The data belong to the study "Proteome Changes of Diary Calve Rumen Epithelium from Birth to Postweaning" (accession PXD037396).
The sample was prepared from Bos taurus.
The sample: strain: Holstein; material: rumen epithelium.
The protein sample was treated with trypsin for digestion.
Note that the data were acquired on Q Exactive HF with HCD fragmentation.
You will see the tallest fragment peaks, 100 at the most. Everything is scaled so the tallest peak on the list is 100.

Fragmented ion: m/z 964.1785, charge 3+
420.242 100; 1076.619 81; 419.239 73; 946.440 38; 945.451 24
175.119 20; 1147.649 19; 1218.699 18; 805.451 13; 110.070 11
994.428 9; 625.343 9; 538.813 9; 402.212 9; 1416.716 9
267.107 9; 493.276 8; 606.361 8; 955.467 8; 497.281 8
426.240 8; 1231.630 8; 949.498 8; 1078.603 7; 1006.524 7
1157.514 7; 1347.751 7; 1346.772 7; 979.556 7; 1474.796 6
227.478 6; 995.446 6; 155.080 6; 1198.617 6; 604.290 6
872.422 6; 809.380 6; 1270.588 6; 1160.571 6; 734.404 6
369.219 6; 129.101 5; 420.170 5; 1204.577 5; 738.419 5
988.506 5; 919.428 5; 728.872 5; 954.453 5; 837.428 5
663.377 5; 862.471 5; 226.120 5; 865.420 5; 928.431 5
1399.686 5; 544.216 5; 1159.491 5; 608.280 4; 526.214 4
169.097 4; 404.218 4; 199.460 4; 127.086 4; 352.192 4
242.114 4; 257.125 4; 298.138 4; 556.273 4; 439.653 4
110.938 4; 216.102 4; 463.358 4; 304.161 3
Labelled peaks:
- 1076.619: y11
- 175.119: y1
- 1147.649: y12
- 1218.699: y13
- 805.451: b8
- 110.070: Imm-H
- 625.343: y6
- 538.813: y11++
- 1416.716: b16
- 267.107: b2
- 493.276: b4
- 606.361: b5
- 497.281: y5
- 426.240: y4
- 1231.630: b14
- 949.498: b10
- 1006.524: b11
- 1346.772: y14
- 979.556: y10
- 1474.796: y15
- 872.422: b19++
- 734.404: b7
- 369.219: y3
- 738.419: y7
- 988.506: b11-H2O
- 663.377: b6
- 862.471: b9
- 1399.686: b16-NH3
- 352.192: a3
Assignment: HELLLGAAGSGPGAGQQQAAPGALLQAGPPR [99%]
Molecular formula: C125H204N40O39 | Calculated mass: 2889.5209 Da | Error: -2.5 ppm | Matched intensity: 41% | Species: Bos taurus | Precursor neutral mass: 2889.514 Da | Order not fixed by the main ion series: H1-E2, P12-A14, G15-Q16, G22-L24